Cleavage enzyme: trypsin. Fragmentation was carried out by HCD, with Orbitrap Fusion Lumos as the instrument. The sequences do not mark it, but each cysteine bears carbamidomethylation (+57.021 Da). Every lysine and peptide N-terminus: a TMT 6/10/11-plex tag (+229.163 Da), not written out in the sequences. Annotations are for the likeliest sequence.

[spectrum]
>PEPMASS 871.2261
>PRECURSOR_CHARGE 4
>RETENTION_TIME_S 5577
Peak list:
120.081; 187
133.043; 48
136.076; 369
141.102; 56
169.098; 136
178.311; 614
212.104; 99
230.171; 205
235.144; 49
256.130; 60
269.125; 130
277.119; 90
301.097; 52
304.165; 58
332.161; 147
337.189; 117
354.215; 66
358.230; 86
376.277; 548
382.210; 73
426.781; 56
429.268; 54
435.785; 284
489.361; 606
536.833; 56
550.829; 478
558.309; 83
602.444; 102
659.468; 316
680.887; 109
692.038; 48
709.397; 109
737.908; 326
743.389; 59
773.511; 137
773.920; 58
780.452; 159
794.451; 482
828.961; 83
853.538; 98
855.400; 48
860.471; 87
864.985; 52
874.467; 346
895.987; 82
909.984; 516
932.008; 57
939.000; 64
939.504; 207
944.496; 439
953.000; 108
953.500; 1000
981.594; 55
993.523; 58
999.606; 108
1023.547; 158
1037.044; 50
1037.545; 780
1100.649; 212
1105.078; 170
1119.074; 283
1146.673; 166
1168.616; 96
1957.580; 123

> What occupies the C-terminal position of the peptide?
That is lysine (K).

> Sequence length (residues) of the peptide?
Number of residues: 26.

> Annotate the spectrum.
120.081: imm. F
133.043: imm. C(cam)
136.076: imm. Y
141.102: internal PA-CO
169.098: internal PA
212.104: internal PN
230.171: cleaved tag
256.130: internal ASP
269.125: internal PNG
277.119: internal FE
332.161: internal PAY
358.230: b1
376.277: y1
382.210: internal PNGL
429.268: b2
435.785: y6++
489.361: y2
550.829: b6++
558.309: b3
602.444: y3
659.468: y4
680.887: b8++
709.397: b9++
737.908: b10++
743.389: b5
773.511: y5
794.451: b11++
853.538: y6-NH3
874.467: b12++
909.984: b13++
939.000: y15-H2O++
944.496: b14-H2O++
953.500: b14++
981.594: y7-H2O
993.523: b15-NH3++
999.606: y7
1037.545: b16++
1100.649: b6
1119.074: b17++
1146.673: y8
1168.616: b18++

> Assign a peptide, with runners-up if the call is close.
QAEANKPYGGICASPAYVFEPNGLLK
Reliability: 99%

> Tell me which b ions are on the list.
b1, b2, b3, b5, b6, b8, b9, b10, b11, b12, b13, b14, b16, b17 and b18.

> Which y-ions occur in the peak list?
y1, y2, y3, y4, y5, y6, y7 and y8.